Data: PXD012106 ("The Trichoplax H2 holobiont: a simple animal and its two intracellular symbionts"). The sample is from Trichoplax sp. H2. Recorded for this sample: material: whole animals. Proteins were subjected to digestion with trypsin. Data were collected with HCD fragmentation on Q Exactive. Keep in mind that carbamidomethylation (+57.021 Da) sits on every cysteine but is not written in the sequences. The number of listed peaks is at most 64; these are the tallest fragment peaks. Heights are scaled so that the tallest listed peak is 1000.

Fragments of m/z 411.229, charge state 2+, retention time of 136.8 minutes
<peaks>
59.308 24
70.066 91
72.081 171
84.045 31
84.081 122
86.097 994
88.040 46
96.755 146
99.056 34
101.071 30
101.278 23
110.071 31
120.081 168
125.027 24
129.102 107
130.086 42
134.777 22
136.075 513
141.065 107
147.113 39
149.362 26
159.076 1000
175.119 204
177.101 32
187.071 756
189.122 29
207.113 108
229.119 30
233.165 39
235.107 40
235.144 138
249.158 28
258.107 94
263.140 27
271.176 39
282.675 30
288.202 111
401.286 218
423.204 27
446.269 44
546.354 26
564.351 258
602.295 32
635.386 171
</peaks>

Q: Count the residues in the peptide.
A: 7 amino acid residues.

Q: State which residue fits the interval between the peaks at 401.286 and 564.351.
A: A residue mass of 163.063, that of tyrosine (Y), matches the observed gap of 163.065.

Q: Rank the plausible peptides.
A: DAAYLLR (98%)

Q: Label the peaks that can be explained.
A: 159.076 is a2, 86.097 is imm(L/I), 187.071 is b2, 136.075 is imm(Y), 564.351 is y4, 401.286 is y3, 175.119 is y1, 635.386 is y5, 288.202 is y2, 207.113 is int(AY-CO), 258.107 is b3, 88.040 is a1, 235.107 is int(AY), 271.176 is y2-NH3, 282.675 is y4^2

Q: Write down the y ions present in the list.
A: y1, y2, y3, y4 and y5.